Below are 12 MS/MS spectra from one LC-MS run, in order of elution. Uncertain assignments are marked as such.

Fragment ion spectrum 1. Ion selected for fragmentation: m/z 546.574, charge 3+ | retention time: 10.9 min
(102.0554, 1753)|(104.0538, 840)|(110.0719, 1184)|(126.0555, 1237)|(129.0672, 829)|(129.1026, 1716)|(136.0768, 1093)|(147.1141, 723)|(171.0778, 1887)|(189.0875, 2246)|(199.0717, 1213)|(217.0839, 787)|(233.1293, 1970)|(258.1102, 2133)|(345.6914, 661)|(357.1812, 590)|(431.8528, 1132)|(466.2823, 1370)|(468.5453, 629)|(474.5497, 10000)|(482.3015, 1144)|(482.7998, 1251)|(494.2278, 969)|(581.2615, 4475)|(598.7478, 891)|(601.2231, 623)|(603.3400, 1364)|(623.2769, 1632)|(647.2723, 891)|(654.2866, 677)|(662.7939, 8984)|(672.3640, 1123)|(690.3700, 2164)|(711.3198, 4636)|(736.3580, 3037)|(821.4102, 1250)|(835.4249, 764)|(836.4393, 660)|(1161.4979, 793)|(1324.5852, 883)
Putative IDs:
1. ESPYD[-18.0106]GGEMSHYRK 65%
2. ESPYDGGE[-18.0106]MSHYRK 20%
Measured neutral mass: 1636.700 Da
Matched peaks under the best match:
474.5497 → y12^3+
662.7939 → y11^2+
711.3198 → y12^2+
581.2615 → y10^2+
189.0875 → a2
690.3700 → y5
102.0554 → a1
129.1026 → y1-H2O
466.2823 → y3
603.3400 → y4
821.4102 → y6
199.0717 → b2-H2O
110.0719 → immonium H
672.3640 → y5-H2O
136.0768 → immonium Y
1324.5852 → y11
104.0538 → immonium M
1161.4979 → y10
217.0839 → b2
147.1141 → y1
654.2866 → y11-NH3^2+
345.6914 → y5^2+

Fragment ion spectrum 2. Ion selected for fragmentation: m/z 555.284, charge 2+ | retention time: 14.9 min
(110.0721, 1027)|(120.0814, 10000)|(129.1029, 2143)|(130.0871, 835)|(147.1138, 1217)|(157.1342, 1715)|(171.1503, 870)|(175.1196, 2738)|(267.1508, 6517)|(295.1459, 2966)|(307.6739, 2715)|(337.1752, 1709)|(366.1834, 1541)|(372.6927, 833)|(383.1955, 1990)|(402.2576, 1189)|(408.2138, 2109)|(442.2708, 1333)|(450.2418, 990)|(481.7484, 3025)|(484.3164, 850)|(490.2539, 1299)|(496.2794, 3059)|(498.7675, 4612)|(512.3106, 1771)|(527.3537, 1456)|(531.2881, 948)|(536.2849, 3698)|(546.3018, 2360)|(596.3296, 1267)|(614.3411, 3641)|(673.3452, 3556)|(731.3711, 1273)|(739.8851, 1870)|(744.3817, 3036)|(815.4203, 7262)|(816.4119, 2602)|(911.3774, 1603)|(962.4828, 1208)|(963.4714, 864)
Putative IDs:
1. FFAAHGQGFK 99%
Measured neutral mass: 1108.553 Da; Peptide ends: one end was not made by the enzyme
Matched peaks:
120.0814 → immonium F
815.4203 → y8
267.1508 → a2
536.2849 → y5
673.3452 → y6
744.3817 → y7
481.7484 → y9^2+
295.1459 → b2
129.1029 → y1-H2O
408.2138 → y8^2+
337.1752 → y6^2+
366.1834 → b3
147.1138 → y1
962.4828 → y9
110.0721 → immonium H
130.0871 → y1-NH3
372.6927 → y7^2+

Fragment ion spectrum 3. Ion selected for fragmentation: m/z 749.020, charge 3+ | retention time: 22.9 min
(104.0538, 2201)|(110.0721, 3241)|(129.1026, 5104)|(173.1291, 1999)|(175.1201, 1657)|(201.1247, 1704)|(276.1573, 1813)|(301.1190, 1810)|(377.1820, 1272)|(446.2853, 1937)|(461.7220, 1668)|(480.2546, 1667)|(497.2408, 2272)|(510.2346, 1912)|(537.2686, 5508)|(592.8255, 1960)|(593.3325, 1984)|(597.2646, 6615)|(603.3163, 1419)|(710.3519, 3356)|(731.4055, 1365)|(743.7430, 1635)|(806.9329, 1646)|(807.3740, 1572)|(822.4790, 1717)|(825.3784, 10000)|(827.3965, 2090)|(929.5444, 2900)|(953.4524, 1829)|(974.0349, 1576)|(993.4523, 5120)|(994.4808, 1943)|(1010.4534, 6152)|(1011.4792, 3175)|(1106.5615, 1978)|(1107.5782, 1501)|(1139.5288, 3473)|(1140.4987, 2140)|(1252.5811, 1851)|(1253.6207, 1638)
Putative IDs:
1. MVMHPTQPALEGQDISGYRD 90%
Measured neutral mass: 2244.038 Da; Peptide ends: one end was not made by the enzyme
Matched peaks:
825.3784 → b7
597.2646 → y5
1010.4534 → y9
993.4523 → b9
710.3519 → y6
110.0721 → immonium H
497.2408 → b9^2+
104.0538 → immonium M
173.1291 → int IS-CO
1106.5615 → b10
510.2346 → y4
1252.5811 → y11
953.4524 → y8
201.1247 → int IS
461.7220 → b8^2+
807.3740 → b7-H2O

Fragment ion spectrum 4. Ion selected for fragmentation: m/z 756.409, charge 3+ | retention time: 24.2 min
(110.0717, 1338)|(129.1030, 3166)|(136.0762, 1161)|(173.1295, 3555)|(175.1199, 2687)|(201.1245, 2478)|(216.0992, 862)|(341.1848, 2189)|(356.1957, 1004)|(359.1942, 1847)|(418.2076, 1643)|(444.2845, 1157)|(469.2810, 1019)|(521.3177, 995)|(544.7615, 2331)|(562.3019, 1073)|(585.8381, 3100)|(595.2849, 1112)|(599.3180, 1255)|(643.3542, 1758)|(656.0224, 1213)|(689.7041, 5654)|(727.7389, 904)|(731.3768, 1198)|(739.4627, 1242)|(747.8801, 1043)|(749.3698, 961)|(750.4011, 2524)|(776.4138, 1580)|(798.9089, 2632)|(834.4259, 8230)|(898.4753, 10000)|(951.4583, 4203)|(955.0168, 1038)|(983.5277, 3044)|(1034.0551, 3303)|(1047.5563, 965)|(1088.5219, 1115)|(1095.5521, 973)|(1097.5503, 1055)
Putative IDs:
1. SLTGIKAVD[-18.0106]DDEQAGIEIVRR 45%
2. SLTGIKAVDD[-18.0106]DEQAGIEIVRR 45%
Measured neutral mass: 2266.205 Da
Matched peaks under the best match:
898.4753 → y16^2+
834.4259 → y15^2+
689.7041 → y19^3+
173.1295 → a2
1034.0551 → y19^2+
585.8381 → y10^2+
983.5277 → y18^2+
175.1199 → y1
798.9089 → y14^2+
750.4011 → precursor-H2O^3+
201.1245 → b2
341.1848 → b4-H2O
359.1942 → b4
643.3542 → y11^2+
656.0224 → y18^3+
1097.5503 → b11
955.0168 → y17^2+
521.3177 → y9^2+
749.3698 → y13^2+

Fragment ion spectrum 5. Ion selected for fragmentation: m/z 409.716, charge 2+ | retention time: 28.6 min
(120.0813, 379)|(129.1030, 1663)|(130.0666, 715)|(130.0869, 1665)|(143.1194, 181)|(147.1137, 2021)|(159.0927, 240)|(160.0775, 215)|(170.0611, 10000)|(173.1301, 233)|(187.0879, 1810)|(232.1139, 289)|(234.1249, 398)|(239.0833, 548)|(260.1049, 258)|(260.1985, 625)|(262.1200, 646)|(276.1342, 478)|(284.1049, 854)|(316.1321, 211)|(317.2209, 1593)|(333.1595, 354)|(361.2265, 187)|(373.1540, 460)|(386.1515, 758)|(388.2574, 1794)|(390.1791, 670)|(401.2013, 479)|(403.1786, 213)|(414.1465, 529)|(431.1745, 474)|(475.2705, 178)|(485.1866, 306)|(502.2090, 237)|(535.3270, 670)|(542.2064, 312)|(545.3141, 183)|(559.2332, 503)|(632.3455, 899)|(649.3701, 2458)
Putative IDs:
1. WN[-17.0265]FAGLK 75%
Measured neutral mass: 817.417 Da
Matched peaks:
147.1137 → y1
388.2574 → y4
130.0869 → y1-NH3
129.1030 → y1-H2O
317.2209 → y3
632.3455 → y6
284.1049 → b2
535.3270 → y5
260.1985 → y2
414.1465 → b3-NH3
559.2332 → b5
401.2013 → precursor-NH3^2+
276.1342 → int FAG
431.1745 → b3
373.1540 → int N[-17.0265]FAG
120.0813 → immonium F
542.2064 → b5-NH3
485.1866 → b4-NH3
159.0927 → immonium W
502.2090 → b4
403.1786 → a3
316.1321 → int N[-17.0265]FA

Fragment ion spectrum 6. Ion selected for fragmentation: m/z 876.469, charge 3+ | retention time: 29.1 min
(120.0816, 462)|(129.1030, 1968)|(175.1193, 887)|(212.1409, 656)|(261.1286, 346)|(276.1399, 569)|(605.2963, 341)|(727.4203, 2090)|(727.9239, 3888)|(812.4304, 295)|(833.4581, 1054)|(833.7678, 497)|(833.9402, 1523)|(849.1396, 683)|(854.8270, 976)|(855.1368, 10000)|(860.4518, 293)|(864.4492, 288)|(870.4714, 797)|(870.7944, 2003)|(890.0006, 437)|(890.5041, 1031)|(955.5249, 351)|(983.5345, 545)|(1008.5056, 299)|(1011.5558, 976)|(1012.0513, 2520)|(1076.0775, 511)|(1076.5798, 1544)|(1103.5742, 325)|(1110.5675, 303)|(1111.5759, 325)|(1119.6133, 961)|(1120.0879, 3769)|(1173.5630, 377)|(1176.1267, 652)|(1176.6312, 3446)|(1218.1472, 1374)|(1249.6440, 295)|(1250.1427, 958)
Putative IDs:
1. KM[+15.9949]LSEGGEIPDHFGRDEVLVILR selected as M+1 90%
Measured neutral mass: 2626.385 Da (M+1 peak)
Matched peaks:
727.9239 → y12^2+ isotope
1176.6312 → y21^2+ isotope
1012.0513 → y18^2+ isotope
727.4203 → y12^2+
1076.5798 → y19^2+ isotope
833.4581 → y14^2+
890.5041 → y15^2+ isotope
1011.5558 → y18^2+
1250.1427 → y22^2+ isotope
175.1193 → y1
212.1409 → b2-CH4SO
1176.1267 → y21^2+
276.1399 → b2
1076.0775 → y19^2+
120.0816 → immonium F
890.0006 → y15^2+
1173.5630 → b11
605.2963 → b5
1110.5675 → y20-H2O^2+
1249.6440 → y22^2+

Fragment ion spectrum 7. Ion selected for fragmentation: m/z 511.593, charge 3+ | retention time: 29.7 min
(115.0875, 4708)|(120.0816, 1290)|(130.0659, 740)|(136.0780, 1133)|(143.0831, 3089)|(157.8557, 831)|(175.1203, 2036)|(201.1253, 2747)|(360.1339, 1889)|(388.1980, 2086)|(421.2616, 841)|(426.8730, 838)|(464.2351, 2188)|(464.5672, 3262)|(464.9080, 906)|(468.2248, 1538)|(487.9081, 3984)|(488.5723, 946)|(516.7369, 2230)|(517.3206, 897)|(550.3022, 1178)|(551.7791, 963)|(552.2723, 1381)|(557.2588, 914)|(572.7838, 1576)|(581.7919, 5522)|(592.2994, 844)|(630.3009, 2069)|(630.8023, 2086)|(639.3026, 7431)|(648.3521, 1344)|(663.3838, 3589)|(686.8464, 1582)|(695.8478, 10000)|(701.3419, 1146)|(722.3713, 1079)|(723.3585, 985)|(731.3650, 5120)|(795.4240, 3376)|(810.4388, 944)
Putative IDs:
1. AALDLNPHLEVFR, carrying a calcium ion in place of two protons (+37.947 Da) at an undetermined site 90%
Measured neutral mass: 1531.757 Da
Matched peaks:
695.8478 → y11^2+
639.3026 → y10^2+
581.7919 → y9^2+
731.3650 → y12^2+
115.0875 → a2
464.5672 → y11^3+ isotope
143.0831 → b2
516.7369 → y8-NH3^2+
464.2351 → y11^3+
630.8023 → y10-NH3^2+
630.3009 → y10-H2O^2+
175.1203 → y1
686.8464 → y11-H2O^2+
572.7838 → y9-H2O^2+
468.2248 → y7^2+
120.0816 → immonium F
701.3419 → y5
722.3713 → y12-H2O^2+
421.2616 → y3

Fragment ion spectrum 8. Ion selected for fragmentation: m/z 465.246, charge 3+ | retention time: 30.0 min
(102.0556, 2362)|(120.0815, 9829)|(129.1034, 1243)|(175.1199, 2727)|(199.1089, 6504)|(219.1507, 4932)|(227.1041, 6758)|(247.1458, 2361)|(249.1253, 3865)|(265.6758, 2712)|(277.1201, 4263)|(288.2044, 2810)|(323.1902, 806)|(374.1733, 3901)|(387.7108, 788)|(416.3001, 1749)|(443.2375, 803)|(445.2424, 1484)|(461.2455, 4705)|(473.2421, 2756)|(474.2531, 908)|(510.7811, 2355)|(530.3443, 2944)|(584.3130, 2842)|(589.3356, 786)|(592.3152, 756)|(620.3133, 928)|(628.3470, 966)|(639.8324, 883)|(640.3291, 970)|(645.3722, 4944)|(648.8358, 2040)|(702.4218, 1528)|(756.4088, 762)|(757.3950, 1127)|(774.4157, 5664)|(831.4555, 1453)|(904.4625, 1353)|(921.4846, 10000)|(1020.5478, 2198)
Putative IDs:
1. PEFVFEDNKIR 99%
Measured neutral mass: 1392.716 Da; Peptide ends: one end was not made by the enzyme
Matched peaks:
921.4846 → y7
120.0815 → immonium F
227.1041 → b2
199.1089 → a2
774.4157 → y6
645.3722 → y5
219.1507 → int FV-CO
461.2455 → y7^2+
277.1201 → int EF
374.1733 → b3
249.1253 → int EF-CO
530.3443 → y4
584.3130 → y9^2+
288.2044 → y2
473.2421 → b4
175.1199 → y1
265.6758 → y4^2+
102.0556 → immonium E
247.1458 → int FV
510.7811 → y8^2+
1020.5478 → y8
648.8358 → y10^2+
416.3001 → y3
904.4625 → y7-NH3
757.3950 → y6-NH3
640.3291 → y10-NH3^2+
628.3470 → y5-NH3
620.3133 → b5
639.8324 → y10-H2O^2+
323.1902 → y5^2+
387.7108 → y6^2+
756.4088 → y6-H2O
592.3152 → a5

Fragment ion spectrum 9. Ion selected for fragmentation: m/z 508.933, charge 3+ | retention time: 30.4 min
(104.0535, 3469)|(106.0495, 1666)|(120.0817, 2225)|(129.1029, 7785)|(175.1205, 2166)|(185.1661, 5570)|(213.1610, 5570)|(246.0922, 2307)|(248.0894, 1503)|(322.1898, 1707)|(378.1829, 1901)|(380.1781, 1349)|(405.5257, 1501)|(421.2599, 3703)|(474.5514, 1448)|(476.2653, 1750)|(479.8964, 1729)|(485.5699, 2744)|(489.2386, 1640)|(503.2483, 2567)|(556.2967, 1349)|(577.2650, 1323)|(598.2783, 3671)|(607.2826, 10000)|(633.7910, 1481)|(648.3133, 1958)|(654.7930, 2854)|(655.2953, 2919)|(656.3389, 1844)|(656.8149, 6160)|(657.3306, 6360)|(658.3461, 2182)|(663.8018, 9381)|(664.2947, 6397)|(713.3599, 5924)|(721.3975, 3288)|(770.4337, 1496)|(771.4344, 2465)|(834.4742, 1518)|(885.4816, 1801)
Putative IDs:
1. VLVPVEEGGSVVFR with a calcium ion in place of two protons (+37.947 Da) (unlocalised) 90%
Measured neutral mass: 1523.777 Da
Matched peaks:
607.2826 → y11^2+
657.3306 → b6-H2O
656.8149 → y12^2+
713.3599 → y13^2+
185.1661 → a2
213.1610 → b2
421.2599 → y3
598.2783 → y11-H2O^2+
721.3975 → y7
503.2483 → precursor-NH3^3+
120.0817 → immonium F
175.1205 → y1
648.3133 → y12-NH3^2+
322.1898 → y2

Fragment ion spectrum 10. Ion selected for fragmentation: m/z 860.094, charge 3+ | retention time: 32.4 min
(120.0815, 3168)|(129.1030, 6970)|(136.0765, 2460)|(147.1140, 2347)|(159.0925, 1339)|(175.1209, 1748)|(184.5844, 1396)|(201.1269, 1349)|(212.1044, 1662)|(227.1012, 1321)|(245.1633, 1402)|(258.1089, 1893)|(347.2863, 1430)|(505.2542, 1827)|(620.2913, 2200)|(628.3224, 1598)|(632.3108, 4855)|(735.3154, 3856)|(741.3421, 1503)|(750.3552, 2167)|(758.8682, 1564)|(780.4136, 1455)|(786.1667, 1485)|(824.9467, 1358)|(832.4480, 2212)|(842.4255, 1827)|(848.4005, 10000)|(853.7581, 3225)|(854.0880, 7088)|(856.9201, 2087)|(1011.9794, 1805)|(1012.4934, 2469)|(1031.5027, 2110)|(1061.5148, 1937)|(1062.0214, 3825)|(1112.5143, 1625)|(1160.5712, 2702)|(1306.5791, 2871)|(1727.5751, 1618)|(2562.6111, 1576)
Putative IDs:
1. QESGKVEWSKIEDNVIDDMAQR selected as M+1 90%
Measured neutral mass: 2577.260 Da (M+1 peak)
Matched peaks:
848.4005 → y7
854.0880 → precursor-NH3^3+
735.3154 → y6
853.7581 → precursor-H2O^3+
1160.5712 → y20^2+
620.2913 → y5
750.3552 → b13-NH3^2+
1031.5027 → b9
856.9201 → b15-NH3^2+
1061.5148 → y9
258.1089 → b2
505.2542 → y4
175.1209 → y1
628.3224 → b11-NH3^2+
758.8682 → b13^2+
741.3421 → b7-NH3
159.0925 → immonium W

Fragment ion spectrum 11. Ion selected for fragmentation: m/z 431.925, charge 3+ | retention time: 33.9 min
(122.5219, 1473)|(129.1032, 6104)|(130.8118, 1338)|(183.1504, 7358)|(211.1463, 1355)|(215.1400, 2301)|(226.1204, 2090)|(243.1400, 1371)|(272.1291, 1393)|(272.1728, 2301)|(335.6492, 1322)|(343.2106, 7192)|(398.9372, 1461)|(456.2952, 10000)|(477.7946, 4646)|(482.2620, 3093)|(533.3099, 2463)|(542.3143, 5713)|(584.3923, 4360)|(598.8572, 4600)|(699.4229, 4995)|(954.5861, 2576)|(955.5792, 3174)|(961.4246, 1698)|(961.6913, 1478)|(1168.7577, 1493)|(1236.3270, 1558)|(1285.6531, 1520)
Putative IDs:
1. PLEAALDKIAPR 99%
Measured neutral mass: 1292.753 Da; Peptide ends: one end was not made by the enzyme
Matched peaks:
456.2952 → y4
183.1504 → a2
343.2106 → y3
542.3143 → y10^2+
699.4229 → y6
477.7946 → y9^2+
598.8572 → y11^2+
584.3923 → y5
482.2620 → b5
954.5861 → y9
533.3099 → y10-H2O^2+
272.1728 → y2
211.1463 → b2

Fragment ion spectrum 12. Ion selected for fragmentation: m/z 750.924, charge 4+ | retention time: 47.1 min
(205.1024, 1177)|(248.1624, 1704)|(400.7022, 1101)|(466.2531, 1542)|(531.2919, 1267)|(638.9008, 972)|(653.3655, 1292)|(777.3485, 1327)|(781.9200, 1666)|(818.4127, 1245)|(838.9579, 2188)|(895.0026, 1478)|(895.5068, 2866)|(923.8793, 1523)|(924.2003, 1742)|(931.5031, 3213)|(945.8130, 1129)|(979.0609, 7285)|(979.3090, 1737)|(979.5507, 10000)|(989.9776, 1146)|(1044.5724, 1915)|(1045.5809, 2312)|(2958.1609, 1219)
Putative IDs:
1. TMEQK[+42.0470]GTIIPALITIYADRSFTFITK 35%
Measured neutral mass: 2999.667 Da
Matched peaks:
979.0609 → y17^2+
931.5031 → b8
895.5068 → y15^2+ isotope
1045.5809 → b9 isotope
1044.5724 → b9
248.1624 → y2
781.9200 → y13^2+
466.2531 → b8^2+
895.0026 → y15^2+
818.4127 → b7
205.1024 → a2
400.7022 → b7-H2O^2+

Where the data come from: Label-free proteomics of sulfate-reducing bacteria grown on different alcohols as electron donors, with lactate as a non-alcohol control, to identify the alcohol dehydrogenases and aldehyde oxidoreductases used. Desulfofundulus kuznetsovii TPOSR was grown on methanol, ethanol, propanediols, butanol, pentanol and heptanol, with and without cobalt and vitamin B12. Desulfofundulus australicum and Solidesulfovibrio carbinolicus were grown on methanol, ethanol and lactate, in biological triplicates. Recorded for this sample: material: cells; genotype: wild type; treatment: electron donor: ethanol; dose: 20 mM; medium: sulfate basal medium with cobalt and vitamin B12; time: mid-exponential phase. Proteolysis was carried out with trypsin. Fragmentation by HCD; spectra measured on Orbitrap Exploris 480.